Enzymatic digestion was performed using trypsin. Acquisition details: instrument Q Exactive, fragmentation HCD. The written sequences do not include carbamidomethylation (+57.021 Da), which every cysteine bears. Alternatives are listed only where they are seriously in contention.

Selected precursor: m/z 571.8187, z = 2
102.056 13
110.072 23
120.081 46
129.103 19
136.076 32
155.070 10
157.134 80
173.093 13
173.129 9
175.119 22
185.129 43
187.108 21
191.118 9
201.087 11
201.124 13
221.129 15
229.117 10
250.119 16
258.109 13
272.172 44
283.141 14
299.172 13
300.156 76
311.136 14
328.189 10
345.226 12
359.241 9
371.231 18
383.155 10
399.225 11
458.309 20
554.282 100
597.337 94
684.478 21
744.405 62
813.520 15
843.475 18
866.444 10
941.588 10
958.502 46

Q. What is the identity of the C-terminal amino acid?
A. R, arginine.

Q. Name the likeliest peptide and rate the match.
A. AIDVFPVEPR, probability 0.99

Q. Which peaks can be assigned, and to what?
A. 102.06 immonium E | 120.08 immonium F | 157.13 a2 | 175.12 y1 | 185.13 b2 | 201.12 int(ID-CO) | 229.12 int(ID) | 272.17 y2 | 299.17 y5++ | 300.16 b3 | 328.19 int(IDV) | 371.23 a4 | 399.23 b4 | 597.34 y5 | 744.41 y6 | 843.48 y7 | 958.50 y8

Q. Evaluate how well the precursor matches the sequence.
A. Calculation gives m/z 571.8139, hence an error of +8.5 ppm.